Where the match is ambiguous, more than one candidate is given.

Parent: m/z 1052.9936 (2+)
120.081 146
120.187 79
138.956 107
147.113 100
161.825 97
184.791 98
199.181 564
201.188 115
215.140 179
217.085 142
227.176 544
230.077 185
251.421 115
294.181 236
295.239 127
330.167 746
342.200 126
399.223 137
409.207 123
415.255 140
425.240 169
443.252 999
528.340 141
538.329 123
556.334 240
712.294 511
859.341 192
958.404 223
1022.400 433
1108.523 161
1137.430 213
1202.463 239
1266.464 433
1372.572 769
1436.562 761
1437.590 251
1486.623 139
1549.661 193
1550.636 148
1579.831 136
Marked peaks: 147.113 y1 +K, 294.181 y2 +F, 409.207 y3 +D, 712.294 y6 +GDM, 859.341 y7 +M[+15.9949], 1022.400 y8 +Y, 1137.430 y9 +D, 1266.464 y10 +E, 1436.562 y12 +GI, 1549.661 y13 +L, 227.176 b2 +IL, 443.252 b4 +TD, 556.334 b5 +L, 1202.463 y10-CH4SO, 1372.572 y12-CH4SO, 425.240 b4-H2O, 538.329 b5-H2O, 199.181 a2, 415.255 a4, 528.340 a5, 215.140 int(LT), 330.167 int(LTD), 342.200 int(DLL), 399.223 int(DLLG), 120.081 F immonium
Top hit: ILTDLLGIEDYM[+15.9949]GDMDFK (98%)
Molecular formula: C93H145N19O32S2; Calculated monoisotopic mass: 2103.9744 Da; Share of listed intensity explained: 80%; Backbone bonds with an ion: 12 of 17; Precursor neutral mass: 2103.973 Da; Residues whose order the peaks leave open: T3-D4, G7-I8, G13-M15

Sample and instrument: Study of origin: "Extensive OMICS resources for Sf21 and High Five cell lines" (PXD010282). Organisms in this study: Spodoptera frugiperda and Trichoplusia ni. Recorded for this sample: strain: High Five; material: cells; extract: tryptic peptides, high pH reversed-phase prefractionated; method: MaxQuant Andromeda peak list, HCD FTMS. Enzyme used for proteolysis: trypsin. The peak lists were processed by MaxQuant, which moves fragments of known charge to their 1+ m/z.